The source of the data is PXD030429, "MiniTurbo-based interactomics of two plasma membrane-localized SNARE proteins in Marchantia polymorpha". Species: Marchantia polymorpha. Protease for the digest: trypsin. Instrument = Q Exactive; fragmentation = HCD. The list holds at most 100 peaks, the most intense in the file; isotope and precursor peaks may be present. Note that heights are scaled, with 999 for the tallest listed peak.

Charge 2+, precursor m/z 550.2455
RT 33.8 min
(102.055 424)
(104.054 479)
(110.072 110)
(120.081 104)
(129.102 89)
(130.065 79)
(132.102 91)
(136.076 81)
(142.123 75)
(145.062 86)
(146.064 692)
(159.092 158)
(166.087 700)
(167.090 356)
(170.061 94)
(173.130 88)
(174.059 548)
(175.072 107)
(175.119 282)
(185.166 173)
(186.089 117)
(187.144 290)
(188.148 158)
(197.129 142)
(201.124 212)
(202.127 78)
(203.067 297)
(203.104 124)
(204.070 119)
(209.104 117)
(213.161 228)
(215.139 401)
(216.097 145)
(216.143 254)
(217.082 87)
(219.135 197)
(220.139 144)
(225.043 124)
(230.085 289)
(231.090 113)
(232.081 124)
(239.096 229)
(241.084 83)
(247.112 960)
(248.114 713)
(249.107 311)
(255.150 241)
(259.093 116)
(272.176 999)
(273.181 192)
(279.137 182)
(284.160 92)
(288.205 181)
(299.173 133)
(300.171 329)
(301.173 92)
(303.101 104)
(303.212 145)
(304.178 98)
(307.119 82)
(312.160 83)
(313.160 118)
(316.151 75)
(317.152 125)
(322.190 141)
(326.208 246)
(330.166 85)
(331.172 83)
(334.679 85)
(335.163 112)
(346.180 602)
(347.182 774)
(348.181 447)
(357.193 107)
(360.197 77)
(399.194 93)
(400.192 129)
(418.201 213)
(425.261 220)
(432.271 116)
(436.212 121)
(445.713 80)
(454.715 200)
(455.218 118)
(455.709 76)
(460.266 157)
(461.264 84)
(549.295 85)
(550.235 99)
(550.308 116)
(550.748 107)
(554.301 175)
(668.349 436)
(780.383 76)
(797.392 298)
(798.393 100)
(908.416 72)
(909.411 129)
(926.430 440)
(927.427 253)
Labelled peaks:
| m/z | ion |
|---|---|
| 102.055 | Imm-E |
| 104.054 | Imm-M |
| 110.072 | Imm-H |
| 146.064 | a1 |
| 174.059 | b1 |
| 175.119 | y1 |
| 288.205 | y2 |
| 303.101 | b2 |
| 334.679 | y5++ |
| 399.194 | y6++ |
| 425.261 | y3 |
| 454.715 | y7-H2O++ |
| 455.218 | y7-H2O++ isotope |
| 554.301 | y4 |
| 668.349 | y5 |
| 797.392 | y6 |
| 798.393 | y6 isotope |
| 908.416 | y7-H2O |
| 909.411 | y7-NH3 |
| 926.430 | y7 |
| 927.427 | y7 isotope |
Hits:
1. [Acetyl]-MEENEHLR [99%]
PTMs: acetylation on the N-terminus
Calculated monoisotopic mass: 1098.4764 Da
Error: +0.0 ppm
Bond coverage: 7 of 7
Order not fixed by the main ion series: none